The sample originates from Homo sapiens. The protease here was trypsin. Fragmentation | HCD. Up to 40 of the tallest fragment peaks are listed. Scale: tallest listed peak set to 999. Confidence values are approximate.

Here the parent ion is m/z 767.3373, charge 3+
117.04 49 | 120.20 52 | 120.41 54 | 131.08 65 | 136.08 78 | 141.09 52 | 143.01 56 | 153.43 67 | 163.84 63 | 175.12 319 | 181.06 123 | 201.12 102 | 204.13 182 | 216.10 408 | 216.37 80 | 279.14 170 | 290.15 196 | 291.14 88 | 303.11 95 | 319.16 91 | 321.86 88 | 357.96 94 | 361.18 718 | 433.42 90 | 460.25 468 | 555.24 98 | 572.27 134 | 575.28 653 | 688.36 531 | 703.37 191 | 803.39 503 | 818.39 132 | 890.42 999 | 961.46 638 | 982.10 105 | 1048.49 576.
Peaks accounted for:
y1 175.12
int. SL 201.12
b2 216.10
y5-H2O++ 279.14
y2 290.15
y3 361.18
y4 460.25
b6-H2O 572.27
y5 575.28
y6 688.36
b7 703.37
y7 803.39
b8 818.39
y8 890.42
y9 961.46
y10 1048.49
Suggested sequence: SQSSSLLDMGN(deam)MSASDLDVADR
Confidence: 98%
Molecular formula: C90H150N26O40S2
Calculated mass: 2298.9944 Da
Protein match: Exocyst complex component 1 (EXOC1, Q9NV70)
Protein's organism: Homo sapiens
Precursor neutral mass: 2298.990 Da
Order taken from the database: S1-Q2, S3-L7, M9-M12